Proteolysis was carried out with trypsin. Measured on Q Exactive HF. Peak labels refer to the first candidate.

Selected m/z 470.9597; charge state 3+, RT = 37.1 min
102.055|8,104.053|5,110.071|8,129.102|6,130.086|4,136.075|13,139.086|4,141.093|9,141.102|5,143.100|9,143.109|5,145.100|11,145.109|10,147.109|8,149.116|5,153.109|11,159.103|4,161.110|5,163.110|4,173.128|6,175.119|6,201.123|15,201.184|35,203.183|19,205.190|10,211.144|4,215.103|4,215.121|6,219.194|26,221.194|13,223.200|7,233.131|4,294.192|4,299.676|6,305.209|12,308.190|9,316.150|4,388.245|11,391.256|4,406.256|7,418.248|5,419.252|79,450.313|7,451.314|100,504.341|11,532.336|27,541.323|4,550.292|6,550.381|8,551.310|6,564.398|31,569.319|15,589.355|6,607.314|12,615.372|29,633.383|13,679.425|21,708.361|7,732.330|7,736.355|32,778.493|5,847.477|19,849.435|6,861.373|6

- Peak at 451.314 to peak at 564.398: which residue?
  The residue mass of leucine or isoleucine (L/I) is 113.084, which matches the gap of 113.084.

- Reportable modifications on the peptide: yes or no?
  Yes, as follows: an iTRAQ 8-plex tag on the N-terminus and an iTRAQ 8-plex tag on K7.

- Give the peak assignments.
  173.13 -> int. TV-CO, 201.12 -> int. TV, 215.10 -> int. VD, 305.21 -> whole tag, 316.15 -> int. TVD, 391.26 -> a1, 419.25 -> b1, 451.31 -> y1, 504.34 -> a2, 532.34 -> b2, 564.40 -> y2, 615.37 -> b3-H2O, 633.38 -> b3, 679.43 -> y3, 778.49 -> y4, 847.48 -> b5

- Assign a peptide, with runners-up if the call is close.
  (+304.21)-NLTVDIK(+304.21)
How sure: 0.90